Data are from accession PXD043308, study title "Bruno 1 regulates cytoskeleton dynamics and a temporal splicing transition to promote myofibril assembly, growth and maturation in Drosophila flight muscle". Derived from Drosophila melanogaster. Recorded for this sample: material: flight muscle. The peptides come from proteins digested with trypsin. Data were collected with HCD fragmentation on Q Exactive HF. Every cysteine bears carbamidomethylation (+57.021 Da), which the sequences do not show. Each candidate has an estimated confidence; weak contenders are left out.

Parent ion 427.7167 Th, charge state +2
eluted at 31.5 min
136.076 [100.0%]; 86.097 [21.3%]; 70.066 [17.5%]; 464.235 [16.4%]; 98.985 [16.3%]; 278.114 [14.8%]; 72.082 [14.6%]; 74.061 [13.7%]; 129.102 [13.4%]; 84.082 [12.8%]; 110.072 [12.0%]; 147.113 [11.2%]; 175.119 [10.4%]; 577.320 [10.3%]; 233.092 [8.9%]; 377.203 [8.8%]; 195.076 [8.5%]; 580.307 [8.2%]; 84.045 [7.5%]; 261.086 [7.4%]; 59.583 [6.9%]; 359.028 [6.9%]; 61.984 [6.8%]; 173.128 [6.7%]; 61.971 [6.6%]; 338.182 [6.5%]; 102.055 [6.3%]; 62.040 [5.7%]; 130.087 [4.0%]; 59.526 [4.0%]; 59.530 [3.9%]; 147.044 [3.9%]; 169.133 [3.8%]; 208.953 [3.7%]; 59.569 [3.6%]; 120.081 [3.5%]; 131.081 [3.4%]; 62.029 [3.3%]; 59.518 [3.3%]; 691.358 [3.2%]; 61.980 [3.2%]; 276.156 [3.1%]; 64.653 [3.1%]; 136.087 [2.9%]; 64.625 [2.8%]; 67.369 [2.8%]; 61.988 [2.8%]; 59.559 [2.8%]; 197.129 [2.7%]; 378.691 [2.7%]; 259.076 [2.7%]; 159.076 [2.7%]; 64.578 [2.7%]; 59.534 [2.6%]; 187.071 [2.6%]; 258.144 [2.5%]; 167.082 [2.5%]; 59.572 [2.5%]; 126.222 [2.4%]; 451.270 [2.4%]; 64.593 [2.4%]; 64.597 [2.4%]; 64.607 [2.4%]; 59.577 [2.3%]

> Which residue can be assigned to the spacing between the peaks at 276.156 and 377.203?
The residue matching the gap of 101.047 is threonine (T), residue mass 101.048.

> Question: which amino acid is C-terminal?
That is lysine (K).

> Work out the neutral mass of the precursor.
Using (m/z − 1.00728) × 2, the mass is 853.419 Da.

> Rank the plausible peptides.
YNISTEK - 0.99

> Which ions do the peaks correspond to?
[(74.061, "imm T"), (84.045, "imm E-H2O"), (84.082, "imm K-NH3"), (86.097, "imm L/I"), (102.055, "imm E"), (129.102, "y1-H2O"), (130.087, "y1-NH3"), (136.076, "imm Y"), (147.113, "y1"), (258.144, "y2-H2O"), (261.086, "b2-NH3"), (276.156, "y2"), (278.114, "b2"), (377.203, "y3"), (464.235, "y4"), (577.320, "y5"), (691.358, "y6")]

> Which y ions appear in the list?
y1, y2, y3, y4, y5 and y6.